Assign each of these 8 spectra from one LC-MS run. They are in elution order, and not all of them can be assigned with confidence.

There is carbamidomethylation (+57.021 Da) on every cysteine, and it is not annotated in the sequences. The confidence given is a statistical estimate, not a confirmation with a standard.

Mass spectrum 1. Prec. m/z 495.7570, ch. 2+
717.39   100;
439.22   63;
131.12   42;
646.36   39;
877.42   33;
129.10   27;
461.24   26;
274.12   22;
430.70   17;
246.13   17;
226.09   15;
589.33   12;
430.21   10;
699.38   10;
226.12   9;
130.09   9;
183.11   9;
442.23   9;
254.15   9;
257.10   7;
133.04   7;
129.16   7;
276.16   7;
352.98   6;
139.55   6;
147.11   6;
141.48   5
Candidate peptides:
1) LCAGKGQEK: very high
Annotated peaks:
717.39,y(7)
439.22,y(8)^2
877.42,y(8)
129.10,y(1)-H2O
461.24,y(4)
274.12,b(2)
430.70,y(8)-NH3^2
246.13,a(2)
589.33,y(5)
430.21,y(8)-H2O^2
699.38,y(7)-H2O
130.09,y(1)-NH3
133.04,immonium C(cam)
276.16,y(2)
147.11,y(1)

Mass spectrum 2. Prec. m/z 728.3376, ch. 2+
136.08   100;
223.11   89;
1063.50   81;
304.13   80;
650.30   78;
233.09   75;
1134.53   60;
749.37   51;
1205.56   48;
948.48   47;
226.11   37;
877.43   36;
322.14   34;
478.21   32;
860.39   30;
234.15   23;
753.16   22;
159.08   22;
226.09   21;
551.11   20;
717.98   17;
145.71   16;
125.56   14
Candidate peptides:
1) YSAADAQVTADESK: very high
Annotated peaks:
136.08,immonium Y
223.11,a(2)
1063.50,y(10)
304.13,b(3)-H2O
650.30,y(6)
233.09,b(2)-H2O
1134.53,y(11)
749.37,y(7)
1205.56,y(12)
948.48,y(9)
877.43,y(8)
322.14,b(3)
478.21,y(4)
860.39,y(8)-NH3
234.15,y(2)
159.08,internal SA

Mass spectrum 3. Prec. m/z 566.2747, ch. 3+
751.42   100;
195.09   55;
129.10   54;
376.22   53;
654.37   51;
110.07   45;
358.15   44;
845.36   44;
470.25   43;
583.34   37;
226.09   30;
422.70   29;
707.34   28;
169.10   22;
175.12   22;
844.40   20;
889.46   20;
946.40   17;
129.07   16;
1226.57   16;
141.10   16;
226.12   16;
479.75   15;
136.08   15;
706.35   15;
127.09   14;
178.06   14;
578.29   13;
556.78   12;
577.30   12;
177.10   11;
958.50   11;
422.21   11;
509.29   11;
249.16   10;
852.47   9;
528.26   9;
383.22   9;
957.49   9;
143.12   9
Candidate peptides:
1) GHYIGSDDTPALSHAR: very high
Annotated peaks:
751.42,y(7)
195.09,b(2)
376.22,y(7)^2
654.37,y(6)
110.07,immonium H
358.15,b(3)
470.25,y(4)
583.34,y(5)
169.10,internal PA
175.12,y(1)
946.40,b(9)
1226.57,y(12)
141.10,internal PA-CO
136.08,immonium Y
852.47,y(8)
528.26,b(5)
383.22,y(3)

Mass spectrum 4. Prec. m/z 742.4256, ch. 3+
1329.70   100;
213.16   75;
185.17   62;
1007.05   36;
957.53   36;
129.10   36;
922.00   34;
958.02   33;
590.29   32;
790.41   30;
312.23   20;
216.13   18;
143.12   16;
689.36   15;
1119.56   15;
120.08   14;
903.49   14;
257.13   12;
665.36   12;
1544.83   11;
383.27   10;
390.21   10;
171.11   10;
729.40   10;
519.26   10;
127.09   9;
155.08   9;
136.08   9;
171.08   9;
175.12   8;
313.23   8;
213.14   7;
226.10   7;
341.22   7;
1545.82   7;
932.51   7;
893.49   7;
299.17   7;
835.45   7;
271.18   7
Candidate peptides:
1) LVVAGGAISKPLTDLTVAESQR: very high
Annotated peaks:
1329.70,y(12)
213.16,b(2)
185.17,a(2)
1007.05,y(20)^2
957.53,y(19)^2
922.00,y(18)^2
590.29,y(5)
790.41,y(7)
312.23,b(3)
216.13,internal SK
143.12,internal VA-CO
689.36,y(6)
1119.56,y(10)
903.49,y(8)
257.13,internal AGGA
665.36,y(12)^2
1544.83,y(14)
383.27,b(4)
390.21,y(3)
171.11,internal VA
729.40,y(13)^2
519.26,y(4)
175.12,y(1)
893.49,y(17)^2
299.17,internal GGAI

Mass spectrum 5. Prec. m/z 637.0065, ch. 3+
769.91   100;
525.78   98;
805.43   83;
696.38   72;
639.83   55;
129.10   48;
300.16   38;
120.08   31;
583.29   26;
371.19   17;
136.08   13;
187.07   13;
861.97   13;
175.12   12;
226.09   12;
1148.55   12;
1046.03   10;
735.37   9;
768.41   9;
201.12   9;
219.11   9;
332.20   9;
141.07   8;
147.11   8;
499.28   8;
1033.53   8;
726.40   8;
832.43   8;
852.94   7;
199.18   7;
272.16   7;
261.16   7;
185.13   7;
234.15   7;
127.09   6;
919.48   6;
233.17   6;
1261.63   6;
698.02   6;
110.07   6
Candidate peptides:
1) ADIAFLIDGSYNIGQRR: very high
Annotated peaks:
769.91,y(13)^2
525.78,y(9)^2
805.43,y(14)^2
696.38,y(12)^2
639.83,y(11)^2
300.16,b(3)
120.08,immonium F
583.29,y(10)^2
371.19,b(4)
136.08,immonium Y
187.07,b(2)
861.97,y(15)^2
175.12,y(1)
219.11,internal AF
332.20,internal IAF
499.28,y(4)-NH3
1033.53,y(9)-NH3
726.40,y(6)-NH3
272.16,a(3)
261.16,internal FL
185.13,internal IA
919.48,y(16)^2
233.17,internal FL-CO
1261.63,y(11)-NH3

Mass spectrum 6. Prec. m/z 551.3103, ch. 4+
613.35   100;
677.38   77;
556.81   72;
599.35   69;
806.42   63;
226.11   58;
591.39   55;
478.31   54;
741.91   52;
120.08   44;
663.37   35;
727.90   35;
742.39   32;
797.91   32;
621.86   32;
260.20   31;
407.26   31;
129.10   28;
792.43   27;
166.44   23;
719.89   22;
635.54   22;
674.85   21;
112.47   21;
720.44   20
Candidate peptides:
1) IDLERRIESLQEEIAFLK: high
Annotated peaks:
613.35,b(10)^2
677.38,b(11)^2
556.81,b(9)^2
806.42,b(13)^2
591.39,y(5)
478.31,y(4)
741.91,b(12)^2
120.08,immonium F
797.91,b(13)-NH3^2
260.20,y(2)
407.26,y(3)
129.10,y(1)-H2O
720.44,y(6)

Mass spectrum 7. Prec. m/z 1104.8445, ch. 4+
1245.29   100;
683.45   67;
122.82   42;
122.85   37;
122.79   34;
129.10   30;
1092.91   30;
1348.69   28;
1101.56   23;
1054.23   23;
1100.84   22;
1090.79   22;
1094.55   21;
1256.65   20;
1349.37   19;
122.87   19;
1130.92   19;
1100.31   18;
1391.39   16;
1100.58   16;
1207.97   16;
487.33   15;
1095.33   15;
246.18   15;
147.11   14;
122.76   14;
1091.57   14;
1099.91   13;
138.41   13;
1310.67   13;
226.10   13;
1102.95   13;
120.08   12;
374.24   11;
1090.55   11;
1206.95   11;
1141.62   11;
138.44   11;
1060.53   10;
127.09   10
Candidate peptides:
1) NIFTRPSGSRIEEGAPQFLILLFSRQSDDDVEDPVLQVK: low
Annotated peaks:
1245.29,b(33)^3
683.45,y(6)
129.10,y(1)-H2O
1054.23,b(28)^3
1256.65,y(11)
1130.92,b(30)^3
1100.58,p-NH3^4
487.33,y(4)
246.18,y(2)
147.11,y(1)
1310.67,b(35)^3
120.08,immonium F
374.24,y(3)
1206.95,b(32)^3
1141.62,y(10)

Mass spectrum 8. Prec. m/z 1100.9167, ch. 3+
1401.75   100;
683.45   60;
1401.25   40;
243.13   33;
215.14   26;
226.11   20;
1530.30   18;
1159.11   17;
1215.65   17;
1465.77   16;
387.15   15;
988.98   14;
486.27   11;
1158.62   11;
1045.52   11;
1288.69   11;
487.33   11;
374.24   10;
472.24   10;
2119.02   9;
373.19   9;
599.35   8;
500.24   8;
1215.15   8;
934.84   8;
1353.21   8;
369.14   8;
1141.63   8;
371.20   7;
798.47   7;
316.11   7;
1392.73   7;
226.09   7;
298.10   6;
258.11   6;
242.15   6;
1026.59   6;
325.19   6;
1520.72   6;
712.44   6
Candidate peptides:
1) IEEGAPQFLILLFSRQSDDDVEDPVLQVK: high
Annotated peaks:
1401.75,y(24)^2 iso1
683.45,y(6)
1401.25,y(24)^2
243.13,b(2)
215.14,a(2)
1215.65,y(21)^2 iso1
387.15,internal EEGA
988.98,y(17)^2
486.27,internal PQFL
1158.62,y(20)^2
1045.52,y(18)^2
1288.69,y(22)^2
487.33,y(4)
374.24,y(3)
472.24,a(5)
373.19,internal PQF
500.24,b(5)
1215.15,y(21)^2
1141.63,y(10)
798.47,y(7)
316.11,internal EEG
1392.73,y(24)-NH3^2
298.10,internal EEG-H2O
258.11,internal EGA
242.15,internal LQ
1026.59,y(9)

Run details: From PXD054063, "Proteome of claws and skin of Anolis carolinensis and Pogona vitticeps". Organisms in this study: Anolis carolinensis and Pogona vitticeps. Experimental condition: material: back skin. The proteins had been digested by trypsin. The spectra come from Orbitrap Exploris 480, and fragmentation was by HCD.